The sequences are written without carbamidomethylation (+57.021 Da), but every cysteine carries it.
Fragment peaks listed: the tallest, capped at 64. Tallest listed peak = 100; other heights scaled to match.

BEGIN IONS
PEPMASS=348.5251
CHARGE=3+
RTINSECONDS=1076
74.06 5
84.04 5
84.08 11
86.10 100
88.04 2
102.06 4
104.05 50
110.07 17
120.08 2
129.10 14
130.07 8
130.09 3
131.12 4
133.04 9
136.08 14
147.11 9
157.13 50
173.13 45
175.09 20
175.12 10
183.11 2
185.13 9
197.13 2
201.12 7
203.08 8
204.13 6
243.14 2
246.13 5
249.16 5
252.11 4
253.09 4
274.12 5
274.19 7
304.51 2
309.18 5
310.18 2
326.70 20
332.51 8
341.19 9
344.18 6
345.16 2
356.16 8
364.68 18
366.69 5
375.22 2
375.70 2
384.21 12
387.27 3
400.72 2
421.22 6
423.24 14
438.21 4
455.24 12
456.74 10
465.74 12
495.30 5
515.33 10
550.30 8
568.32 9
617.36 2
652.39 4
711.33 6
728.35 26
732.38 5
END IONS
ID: IYDHQLVR [0.99]
Modifications: none | Theoretical neutral mass: 1042.5560 Da | Bonds covered: 7 of 7 | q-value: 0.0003 | Source protein: Ubiquitin-like domain-containing protein (PSYICH_LOCUS4333, A0A9P0GA22) | Position in protein: 31-38 | Neutral mass: 1042.553 Da | Order not shown by the fragments: none
Peak labels:
mz,ion
175.12,y(1)+
274.19,y(2)+
387.27,y(3)+
515.33,y(4)+
652.39,y(5)+
326.70,y(5)++
384.21,y(6)++
465.74,y(7)++
456.74,y(7)-H2O++
249.16,a(2)+
84.04,imm(Q-NH3)
86.10,imm(L/I)
88.04,imm(D)
110.07,imm(H)
136.08,imm(Y)
Probably mixed in: MAICINHGK, charge 3, m/z 348.51; its peaks: y(1)+ 147.11, b(2)+ 203.08, y(2)+ 204.13, y(3)+ 341.19, y(4)+ 455.24, y(5)+ 568.32, y(6)+ 728.35

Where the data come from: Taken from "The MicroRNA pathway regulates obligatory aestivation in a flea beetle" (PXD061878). The sample was obtained from Psylliodes chrysocephalus. Recorded for this sample: material: whole body, adult females (pool of 4). Enzyme used for proteolysis: trypsin. Mass spectrometer Q Exactive, fragmentation HCD.